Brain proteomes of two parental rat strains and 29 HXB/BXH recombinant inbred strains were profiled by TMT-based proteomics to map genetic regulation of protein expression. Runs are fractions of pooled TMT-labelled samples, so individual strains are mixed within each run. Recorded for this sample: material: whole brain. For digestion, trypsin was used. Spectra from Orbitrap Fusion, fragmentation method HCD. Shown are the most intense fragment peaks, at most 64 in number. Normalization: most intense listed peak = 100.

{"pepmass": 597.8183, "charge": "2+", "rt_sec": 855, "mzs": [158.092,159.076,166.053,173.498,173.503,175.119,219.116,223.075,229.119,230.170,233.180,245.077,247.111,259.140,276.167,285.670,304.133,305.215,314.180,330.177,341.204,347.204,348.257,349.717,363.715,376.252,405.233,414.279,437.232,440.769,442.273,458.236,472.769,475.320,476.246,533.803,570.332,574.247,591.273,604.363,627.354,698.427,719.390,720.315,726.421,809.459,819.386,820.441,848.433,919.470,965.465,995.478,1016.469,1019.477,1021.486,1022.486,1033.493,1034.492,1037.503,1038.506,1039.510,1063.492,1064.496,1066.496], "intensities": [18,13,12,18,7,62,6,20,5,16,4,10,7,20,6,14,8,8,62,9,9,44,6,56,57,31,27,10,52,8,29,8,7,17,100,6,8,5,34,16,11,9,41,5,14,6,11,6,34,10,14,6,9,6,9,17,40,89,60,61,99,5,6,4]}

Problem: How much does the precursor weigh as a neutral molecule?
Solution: Taking the proton mass 1.00728 off the m/z and then multiplying by 2 gives 1193.622 Da.

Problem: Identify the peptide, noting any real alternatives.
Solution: (tmtpro)-AVEDEATR 0.99

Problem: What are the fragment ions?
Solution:
* 158.09 = y1-17
* 175.12 = y1
* 259.14 = y2-17
* 276.17 = y2
* 305.22 = cleaved tag
* 330.18 = y3-17
* 347.20 = y3
* 348.26 = a1
* 376.25 = b1
* 458.24 = y4-18
* 475.32 = b2
* 476.25 = y4
* 574.25 = y5-17
* 591.27 = y5
* 604.36 = b3
* 719.39 = b4
* 720.32 = y6
* 819.39 = y7
* 820.44 = a5
* 848.43 = b5
* 919.47 = b6

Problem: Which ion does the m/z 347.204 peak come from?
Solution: You are looking at y3 at m/z 347.204, which corresponds to the last 3 residues (ATR), charge 1+.

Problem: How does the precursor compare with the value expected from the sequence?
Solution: Compared with the calculated m/z (597.8179), the error amounts to +0.6 ppm.

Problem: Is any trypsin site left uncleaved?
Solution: Count: 0.